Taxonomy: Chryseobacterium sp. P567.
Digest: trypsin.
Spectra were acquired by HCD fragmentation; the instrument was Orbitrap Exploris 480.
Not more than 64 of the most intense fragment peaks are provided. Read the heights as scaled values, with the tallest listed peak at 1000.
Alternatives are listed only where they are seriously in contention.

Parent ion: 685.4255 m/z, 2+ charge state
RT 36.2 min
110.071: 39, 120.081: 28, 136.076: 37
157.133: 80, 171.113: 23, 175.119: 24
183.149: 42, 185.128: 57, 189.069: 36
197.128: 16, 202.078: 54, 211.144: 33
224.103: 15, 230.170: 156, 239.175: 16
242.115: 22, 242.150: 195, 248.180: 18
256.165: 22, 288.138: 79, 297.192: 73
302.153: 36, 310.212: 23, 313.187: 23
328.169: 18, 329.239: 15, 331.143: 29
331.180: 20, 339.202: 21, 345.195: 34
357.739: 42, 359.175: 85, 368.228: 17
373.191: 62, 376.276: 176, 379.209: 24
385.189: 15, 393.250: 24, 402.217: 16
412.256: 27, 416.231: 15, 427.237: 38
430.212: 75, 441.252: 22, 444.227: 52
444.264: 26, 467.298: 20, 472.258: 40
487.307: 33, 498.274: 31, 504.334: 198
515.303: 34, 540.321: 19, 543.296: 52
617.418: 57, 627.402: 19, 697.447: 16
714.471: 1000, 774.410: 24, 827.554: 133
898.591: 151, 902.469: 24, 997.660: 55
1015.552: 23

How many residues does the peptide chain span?
11 amino acid residues.

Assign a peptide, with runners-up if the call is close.
AIGMVALPIQK[+229.1629]
Est. probability: 0.99

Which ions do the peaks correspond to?
714.471  y4
504.334  y2
242.150  b3
376.276  y1
230.170  intact tag
898.591  y6
827.554  y5
359.175  int(GMVA)
157.133  a2
288.138  int(GMV)
373.191  b4
185.128  b2
617.418  y3
997.660  y7
543.296  b6
183.149  int(LP-CO)
472.258  b5
302.153  int(IGM)
189.069  int(GM)
345.195  a4
515.303  a6
487.307  y2-NH3
211.144  int(LP)
444.264  a5
171.113  int(IG)
339.202  int(PIQ)
697.447  y4-NH3

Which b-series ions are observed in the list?
b2, b3, b4, b5 and b6.

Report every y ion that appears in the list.
y1, y2, y3, y4, y5, y6 and y7.

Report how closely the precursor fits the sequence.
Error -0.1 ppm vs. calculated m/z 685.4256.